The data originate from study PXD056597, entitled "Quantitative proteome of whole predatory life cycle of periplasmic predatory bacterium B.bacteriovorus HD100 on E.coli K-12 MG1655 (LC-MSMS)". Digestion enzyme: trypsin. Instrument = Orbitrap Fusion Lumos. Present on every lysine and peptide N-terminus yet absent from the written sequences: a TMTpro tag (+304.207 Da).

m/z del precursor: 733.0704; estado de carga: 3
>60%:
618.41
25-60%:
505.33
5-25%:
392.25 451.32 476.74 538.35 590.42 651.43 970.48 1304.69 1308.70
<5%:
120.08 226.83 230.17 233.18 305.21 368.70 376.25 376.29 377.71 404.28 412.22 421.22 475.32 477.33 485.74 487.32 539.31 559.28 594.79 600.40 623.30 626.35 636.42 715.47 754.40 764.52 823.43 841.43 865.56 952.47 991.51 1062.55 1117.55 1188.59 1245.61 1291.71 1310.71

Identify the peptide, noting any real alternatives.
AYSQSEFAGSTILSK (prob. 99%)

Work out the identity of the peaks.
imm F at 120.08, cleaved tag at 305.21, b1 at 376.25, y1 at 451.32, y2 at 538.35, b2 at 539.31, b3 at 626.35, y3 at 651.43, b4 at 754.40, y4 at 764.52, b5-H2O at 823.43, b5 at 841.43, y5 at 865.56, b6-H2O at 952.47, b6 at 970.48, b7 at 1117.55, b8 at 1188.59, b9 at 1245.61

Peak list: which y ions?
y1, y2, y3, y4 and y5.